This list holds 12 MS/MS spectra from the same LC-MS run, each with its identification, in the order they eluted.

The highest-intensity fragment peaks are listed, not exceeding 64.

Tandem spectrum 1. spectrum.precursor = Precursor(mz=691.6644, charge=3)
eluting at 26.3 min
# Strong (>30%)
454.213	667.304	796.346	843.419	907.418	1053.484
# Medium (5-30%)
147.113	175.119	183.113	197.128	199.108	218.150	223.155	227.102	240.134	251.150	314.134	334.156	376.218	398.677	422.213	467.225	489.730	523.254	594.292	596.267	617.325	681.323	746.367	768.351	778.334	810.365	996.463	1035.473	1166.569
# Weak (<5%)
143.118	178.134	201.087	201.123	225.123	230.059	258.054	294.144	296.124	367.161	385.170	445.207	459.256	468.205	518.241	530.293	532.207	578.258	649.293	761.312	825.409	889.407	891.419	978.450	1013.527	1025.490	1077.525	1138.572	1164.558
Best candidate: HITDEAELSGLPESAM[Oxidation]SAAK
Assignment confidence: 99%
Peak labels: 907.418 (y9); 796.346 (b7); 843.419 (y9-64); 454.213 (y9^2); 1053.484 (b10); 667.304 (b6); 1035.473 (b10-18); 681.323 (y7); 227.102 (internal-PE); 251.150 (b2); 596.267 (b5); 199.108 (internal-PE-28); 617.325 (y7-64); 223.155 (a2); 810.365 (y8); 489.730 (b9-18^2); 422.213 (y9-64^2); 467.225 (b4); 1166.569 (b11); 147.113 (y1); 778.334 (b7-18); 314.134 (internal-PES); 376.218 (y4); 398.677 (b7^2); 746.367 (y8-64); 768.351 (a7); 218.150 (y2); 334.156 (b6^2); 523.254 (y5); 594.292 (y6); 996.463 (b9); 649.293 (b6-18); 445.207 (y9-18^2); 201.087 (internal-EA); 532.207 (internal-PESAM[Oxidation]); 889.407 (y9-18); 201.123 (y2-17); 1077.525 (y11); 296.124 (internal-PES-18); 891.419 (b8-18); 978.450 (b9-18); 459.256 (y5-64); 1138.572 (a11); 385.170 (internal-PESA); 1013.527 (y11-64); 518.241 (b10-18^2); 530.293 (y6-64); 1164.558 (y12); 1025.490 (a10); 578.258 (b5-18)

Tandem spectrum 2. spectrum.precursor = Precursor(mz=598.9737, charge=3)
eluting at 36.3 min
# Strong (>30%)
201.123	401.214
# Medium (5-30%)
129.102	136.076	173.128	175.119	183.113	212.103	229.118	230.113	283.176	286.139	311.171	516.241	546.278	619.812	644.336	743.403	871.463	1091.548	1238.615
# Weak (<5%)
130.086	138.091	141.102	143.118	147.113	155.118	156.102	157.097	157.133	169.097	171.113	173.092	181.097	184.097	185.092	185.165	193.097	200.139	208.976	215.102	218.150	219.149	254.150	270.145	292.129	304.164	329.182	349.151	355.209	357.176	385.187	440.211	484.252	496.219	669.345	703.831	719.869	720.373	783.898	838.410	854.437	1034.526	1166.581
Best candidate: DLGATVFGYQVKDPER
Assignment confidence: 99%
Peak labels: 201.123 (a2); 401.214 (y3); 229.118 (b2); 286.139 (b3); 175.119 (y1); 1091.548 (y9); 619.812 (y10^2); 136.076 (Imm-Y); 1238.615 (y10); 212.103 (internal-GAT-18); 644.336 (y5); 230.113 (internal-GAT); 743.403 (y6); 516.241 (y4); 871.463 (y7); 546.278 (y9^2); 720.373 (y12^2 isotope); 783.898 (y14^2); 719.869 (y12^2); 357.176 (b4); 143.118 (internal-LG-28); 171.113 (internal-LG); 329.182 (a4); 349.151 (internal-GYQ); 292.129 (internal-YQ); 669.345 (y11^2); 1034.526 (y8); 173.092 (internal-AT); 440.211 (b5-18); 304.164 (y2); 854.437 (y7-17); 496.219 (internal-FGYQ)

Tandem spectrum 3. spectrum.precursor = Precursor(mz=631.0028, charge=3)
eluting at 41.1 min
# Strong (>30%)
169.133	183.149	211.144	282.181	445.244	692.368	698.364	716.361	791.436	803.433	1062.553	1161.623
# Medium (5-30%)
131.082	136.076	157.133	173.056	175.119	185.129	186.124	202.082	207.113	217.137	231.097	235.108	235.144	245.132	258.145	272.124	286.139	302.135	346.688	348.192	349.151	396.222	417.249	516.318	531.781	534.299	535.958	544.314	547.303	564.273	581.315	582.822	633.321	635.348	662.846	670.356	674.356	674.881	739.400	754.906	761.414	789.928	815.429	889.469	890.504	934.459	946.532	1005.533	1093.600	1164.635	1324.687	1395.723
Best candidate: DGIPLAYVGDVVGTGSSRK
Assignment confidence: 99%
Peak labels: 692.368 (y7); 183.149 (internal-IP-28); 282.181 (internal-PLA); 1062.553 (y11); 211.144 (internal-IP); 791.436 (y8); 698.364 (y14^2); 445.244 (internal-PLAY); 803.433 (y16^2); 1161.623 (y12); 890.504 (y9); 534.299 (y5); 136.076 (Imm-Y); 258.145 (a3); 662.846 (y13^2); 544.314 (internal-PLAYV); 235.108 (internal-AY); 635.348 (y6); 286.139 (b3); 1324.687 (y13); 1395.723 (y14); 173.056 (b2); 346.688 (y7^2); 535.958 (y16^3); 754.906 (y15^2); 531.781 (y11^2); 581.315 (y12^2); 207.113 (internal-AY-28); 272.124 (internal-VGD); 1005.533 (y10); 674.356 (y7-18); 185.129 (internal-LA); 396.222 (y8^2); 157.133 (internal-LA-28); 348.192 (internal-LAY)
Likely also present: LMSNFFAQTEALAFGKKEETVR (4+, m/z 630.08): 175.119 (y1); 245.132 (b2); 633.321 (y5); 761.414 (y6); 946.532 (y8); 1093.600 (y9); 1164.635 (y10)

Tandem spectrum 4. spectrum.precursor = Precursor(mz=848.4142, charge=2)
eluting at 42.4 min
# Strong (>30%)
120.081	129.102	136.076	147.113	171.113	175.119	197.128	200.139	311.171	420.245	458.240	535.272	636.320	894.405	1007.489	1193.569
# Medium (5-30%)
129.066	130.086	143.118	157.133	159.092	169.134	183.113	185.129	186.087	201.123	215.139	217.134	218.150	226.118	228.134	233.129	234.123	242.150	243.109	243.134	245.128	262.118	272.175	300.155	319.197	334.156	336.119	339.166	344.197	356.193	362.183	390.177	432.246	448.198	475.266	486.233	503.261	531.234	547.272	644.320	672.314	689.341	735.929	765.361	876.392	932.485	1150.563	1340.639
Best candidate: LGANFWIEETDTTAK
Assignment confidence: 99%
Peak labels: 129.102 (y1-18); 1007.489 (y9); 420.245 (y4); 894.405 (y8); 120.081 (Imm-F); 1193.569 (y10); 171.113 (b2); 147.113 (y1); 535.272 (y5); 636.320 (y6); 200.139 (y2-18); 319.197 (y3); 243.109 (internal-GAN); 159.092 (Imm-W); 356.193 (b4); 215.139 (internal-IE-28); 242.150 (b3); 243.134 (internal-IE); 765.361 (y7); 186.087 (internal-AN); 130.086 (y1-17); 218.150 (y2); 503.261 (b5); 234.123 (internal-NF-28); 876.392 (y8-18); 143.118 (a2); 672.314 (b6-17); 262.118 (internal-NF); 390.177 (internal-GANF); 486.233 (b5-17); 334.156 (internal-FW); 129.066 (internal-GA); 339.166 (b4-17); 201.123 (y2-17); 448.198 (internal-NFW); 689.341 (b6); 1340.639 (y11); 475.266 (a5)

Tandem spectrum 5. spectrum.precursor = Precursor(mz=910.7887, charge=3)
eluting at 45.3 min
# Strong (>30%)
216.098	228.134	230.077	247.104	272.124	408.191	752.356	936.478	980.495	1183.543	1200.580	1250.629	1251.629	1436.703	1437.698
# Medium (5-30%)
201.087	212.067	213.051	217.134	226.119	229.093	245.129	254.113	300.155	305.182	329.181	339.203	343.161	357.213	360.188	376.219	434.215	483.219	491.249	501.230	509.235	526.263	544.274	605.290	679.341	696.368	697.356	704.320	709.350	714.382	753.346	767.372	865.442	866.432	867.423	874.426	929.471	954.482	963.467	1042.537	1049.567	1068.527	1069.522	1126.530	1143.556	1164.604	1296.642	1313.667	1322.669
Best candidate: GLGTNTGITSGTATNALGYGRPFYLNN
Assignment confidence: 90%
Peak labels: 1200.580 (y10); 247.104 (y2); 1183.543 (y10-17); 228.134 (b3); 230.077 (y2-17); 980.495 (y8); 408.191 (internal-PFY); 526.263 (b6-18); 1313.667 (y11); 696.368 (b8-18); 1143.556 (y9); 697.356 (b8-17); 963.467 (y8-17); 434.215 (internal-GYGR); 360.188 (y3); 329.181 (b4); 767.372 (y6); 1296.642 (y11-17); 544.274 (b6); 343.161 (y3-17); 714.382 (b8); 1126.530 (y9-17); 229.093 (y2-18)

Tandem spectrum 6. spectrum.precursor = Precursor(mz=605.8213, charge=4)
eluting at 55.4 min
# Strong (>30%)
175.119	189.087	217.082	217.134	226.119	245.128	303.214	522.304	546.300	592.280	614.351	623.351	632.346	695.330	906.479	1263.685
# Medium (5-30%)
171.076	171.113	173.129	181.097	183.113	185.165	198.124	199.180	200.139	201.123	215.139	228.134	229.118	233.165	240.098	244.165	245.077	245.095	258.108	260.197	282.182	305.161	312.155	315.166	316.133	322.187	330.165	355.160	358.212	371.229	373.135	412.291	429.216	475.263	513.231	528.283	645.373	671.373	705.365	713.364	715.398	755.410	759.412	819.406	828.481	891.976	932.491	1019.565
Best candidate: M[Oxidation]PALYLNLPQPFIFNVAGDKR
Assignment confidence: 90%
Peak labels: 303.214 (y2); 1263.685 (y11); 632.346 (y11^2); 175.119 (y1); 906.479 (y8); 592.280 (b5); 546.300 (y5); 819.406 (b7); 228.134 (internal-VAG); 429.216 (b4); 358.212 (internal-PFI); 1019.565 (y9); 759.412 (y7); 245.095 (b2); 705.365 (b6); 316.133 (b3); 475.263 (y4); 755.410 (b7-64); 528.283 (b5-64); 645.373 (y6); 181.097 (b2-64); 282.182 (internal-PAL); 932.491 (b8)

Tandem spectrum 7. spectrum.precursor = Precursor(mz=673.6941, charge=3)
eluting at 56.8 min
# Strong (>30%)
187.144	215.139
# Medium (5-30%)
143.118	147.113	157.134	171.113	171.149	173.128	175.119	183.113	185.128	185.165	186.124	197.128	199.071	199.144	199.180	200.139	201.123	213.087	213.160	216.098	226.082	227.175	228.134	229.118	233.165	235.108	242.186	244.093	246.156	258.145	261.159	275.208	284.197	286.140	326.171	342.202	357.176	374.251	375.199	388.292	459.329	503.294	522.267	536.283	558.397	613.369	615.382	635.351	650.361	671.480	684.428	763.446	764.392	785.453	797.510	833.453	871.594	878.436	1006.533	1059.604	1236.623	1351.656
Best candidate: TLLDLLNTENELFEARK
Assignment confidence: 99%
Peak labels: 187.144 (a2); 215.139 (b2); 342.202 (internal-LLD); 147.113 (y1); 650.361 (y5); 1006.533 (y8); 197.128 (b2-18); 1236.623 (y10); 763.446 (y6); 357.176 (internal-NEL); 503.294 (y4); 374.251 (y3)

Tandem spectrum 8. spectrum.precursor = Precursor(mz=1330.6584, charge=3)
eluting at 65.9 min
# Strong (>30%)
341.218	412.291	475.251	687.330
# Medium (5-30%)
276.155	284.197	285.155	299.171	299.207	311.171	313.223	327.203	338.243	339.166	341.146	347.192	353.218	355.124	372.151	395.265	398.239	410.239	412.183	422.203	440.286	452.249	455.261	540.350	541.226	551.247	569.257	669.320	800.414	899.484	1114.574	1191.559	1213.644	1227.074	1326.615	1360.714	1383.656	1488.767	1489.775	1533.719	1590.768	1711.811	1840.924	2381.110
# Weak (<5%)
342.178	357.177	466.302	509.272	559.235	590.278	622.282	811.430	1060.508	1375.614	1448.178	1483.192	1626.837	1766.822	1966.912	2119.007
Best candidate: GILGVQGGELTAELAEAFDYDTNHGAFVSQVLPDGAAEK
Assignment confidence: 99%
Peak labels: 687.330 (y7); 475.251 (y5); 341.218 (b4); 412.291 (a5); 800.414 (y8); 1114.574 (y11); 440.286 (b5); 1489.775 (y15 isotope); 541.226 (internal-PDGAAE); 313.223 (a4); 347.192 (y3); 1488.767 (y15); 284.197 (b3); 669.320 (y7-18); 2381.110 (y22); 899.484 (y9); 1533.719 (y29^2); 412.183 (internal-PDGAA); 341.146 (internal-PDGA); 1213.644 (y12); 1360.714 (y13); 285.155 (internal-GVQ); 372.151 (internal-QGGE); 398.239 (internal-LGVQ); 1840.924 (y18); 1711.811 (y33^2); 1326.615 (y25^2); 276.155 (y2); 2119.007 (y20); 1483.192 (y28^2); 811.430 (b9); 590.278 (y6); 1766.822 (y34-18^2); 342.178 (internal-GVQG); 357.177 (internal-GGEL)

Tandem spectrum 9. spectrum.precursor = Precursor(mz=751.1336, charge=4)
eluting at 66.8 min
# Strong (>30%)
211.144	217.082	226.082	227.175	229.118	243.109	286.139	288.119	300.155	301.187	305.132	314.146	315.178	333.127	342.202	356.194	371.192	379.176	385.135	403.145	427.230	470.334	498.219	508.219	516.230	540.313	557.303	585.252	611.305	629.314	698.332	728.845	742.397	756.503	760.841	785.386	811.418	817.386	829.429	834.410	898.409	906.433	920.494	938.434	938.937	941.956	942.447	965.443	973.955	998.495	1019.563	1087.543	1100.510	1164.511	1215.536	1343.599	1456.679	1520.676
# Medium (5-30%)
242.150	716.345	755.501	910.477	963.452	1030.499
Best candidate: SISEADLLLIANQIIQDHENYLEGM[Oxidation]R
Assignment confidence: 90%
Peak labels: 300.155 (internal-ADL); 973.955 (y16^2); 314.146 (internal-ANQ); 760.841 (y12^2); 938.937 (y15^2 isotope); 403.145 (internal-SEAD); 1100.510 (y9-64); 698.332 (b7-18); 379.176 (y3); 811.418 (b8-18); 427.230 (internal-IANQ); 1456.679 (y12-64); 817.386 (y13^2); 585.252 (b6-18); 1215.536 (y10-64); 829.429 (b8); 938.434 (y15^2); 315.178 (y3-64); 941.956 (y16-64^2); 998.495 (y17-64^2); 356.194 (internal-NQI); 834.410 (y7-64); 728.845 (y12-64^2); 1343.599 (y11-64); 898.409 (y7); 1164.511 (y9); 342.202 (internal-DLL); 508.219 (y4); 906.433 (y15-64^2); 1520.676 (y12); 557.303 (y5-64); 288.119 (internal-SEA); 965.443 (y16-17^2); 785.386 (y13-64^2); 963.452 (y8-64); 1030.499 (y17^2); 716.345 (b7)

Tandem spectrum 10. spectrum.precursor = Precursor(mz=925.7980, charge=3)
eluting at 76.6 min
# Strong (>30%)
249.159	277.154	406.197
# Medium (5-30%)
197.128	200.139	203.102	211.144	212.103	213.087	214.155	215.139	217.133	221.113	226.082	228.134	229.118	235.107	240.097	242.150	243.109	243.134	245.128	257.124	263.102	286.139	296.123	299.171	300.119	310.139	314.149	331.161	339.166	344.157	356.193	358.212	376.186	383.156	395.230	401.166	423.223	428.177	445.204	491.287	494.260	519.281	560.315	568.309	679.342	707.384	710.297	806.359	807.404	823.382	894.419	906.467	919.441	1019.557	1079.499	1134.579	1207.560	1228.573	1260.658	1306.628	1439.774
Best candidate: YLEIPSDTPPDIAGQQVIDFLNQTT
Assignment confidence: 90%
Peak labels: 406.197 (b3); 277.154 (b2); 249.159 (a2); 519.281 (b4); 310.139 (internal-PPD); 401.166 (internal-PSDT); 919.441 (b8); 203.102 (y2-18); 376.186 (internal-IDF); 221.113 (y2); 491.287 (a4); 300.119 (internal-PSD); 423.223 (internal-PPDI); 494.260 (internal-PPDIA); 257.124 (internal-AGQ); 331.161 (y3-18); 445.204 (y4-18); 344.157 (internal-NQT); 1228.573 (b11); 242.150 (internal-IAG); 356.193 (internal-QQV)

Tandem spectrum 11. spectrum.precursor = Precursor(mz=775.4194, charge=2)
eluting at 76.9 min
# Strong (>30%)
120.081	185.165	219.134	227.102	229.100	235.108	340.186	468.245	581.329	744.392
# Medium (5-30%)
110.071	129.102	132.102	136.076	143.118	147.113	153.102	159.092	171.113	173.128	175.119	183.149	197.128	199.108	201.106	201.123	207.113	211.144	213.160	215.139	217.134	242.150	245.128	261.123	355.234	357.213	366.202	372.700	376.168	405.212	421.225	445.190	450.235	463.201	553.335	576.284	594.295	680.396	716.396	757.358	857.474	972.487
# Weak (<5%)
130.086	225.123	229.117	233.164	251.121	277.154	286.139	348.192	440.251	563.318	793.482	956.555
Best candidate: IVPELQLYPMFSI
Assignment confidence: 99%
Peak labels: 120.081 (Imm-F); 219.134 (y2); 468.245 (internal-PELQ); 340.186 (internal-PEL); 744.392 (internal-PELQLY); 581.329 (internal-PELQL); 185.165 (a2); 594.295 (y5); 136.076 (Imm-Y); 376.168 (internal-PMF); 132.102 (y1); 213.160 (b2); 201.123 (y2-18); 463.201 (internal-PMFS); 366.202 (y3); 757.358 (y6); 405.212 (internal-QLY); 576.284 (y5-18); 355.234 (internal-LQL); 680.396 (b6); 793.482 (b7); 348.192 (y3-18)

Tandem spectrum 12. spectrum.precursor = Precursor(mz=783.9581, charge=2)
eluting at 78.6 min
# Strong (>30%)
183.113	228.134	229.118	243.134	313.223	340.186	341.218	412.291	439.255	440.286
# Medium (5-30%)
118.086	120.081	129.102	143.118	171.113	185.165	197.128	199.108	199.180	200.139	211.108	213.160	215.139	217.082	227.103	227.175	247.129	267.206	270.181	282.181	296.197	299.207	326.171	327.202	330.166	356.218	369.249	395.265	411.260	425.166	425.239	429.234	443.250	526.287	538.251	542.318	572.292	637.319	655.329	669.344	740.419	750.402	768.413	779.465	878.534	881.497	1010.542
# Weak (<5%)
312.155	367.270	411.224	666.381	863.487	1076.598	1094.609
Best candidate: AGVLVPELVSELLEV
Assignment confidence: 90%
Peak labels: 229.118 (y2-18); 228.134 (b3); 341.218 (b4); 340.186 (internal-PEL); 439.255 (internal-LVPE); 313.223 (a4); 440.286 (b5); 412.291 (a5); 330.166 (internal-SEL); 655.329 (internal-PELVSE); 270.181 (internal-GVL); 247.129 (y2); 118.086 (y1); 779.465 (b8); 443.250 (internal-SELL); 326.171 (internal-VPE); 369.249 (internal-GVLV); 429.234 (internal-ELVS); 200.139 (a3); 526.287 (internal-PELVS); 356.218 (internal-ELL); 878.534 (b9); 1094.609 (b11); 312.155 (internal-SEL-18); 1076.598 (b11-18); 666.381 (b7)

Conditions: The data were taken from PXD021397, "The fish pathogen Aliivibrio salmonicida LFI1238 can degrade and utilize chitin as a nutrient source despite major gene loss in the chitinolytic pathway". The sample was sourced from Aliivibrio salmonicida LFI1238. Recorded for this sample: strain: LFI1238; medium: minimal medium with 1% beta-chitin as sole carbon source; time: mid-exponential phase. Enzyme used for proteolysis: trypsin. Peptides were fragmented with HCD and the spectra were recorded on Q Exactive.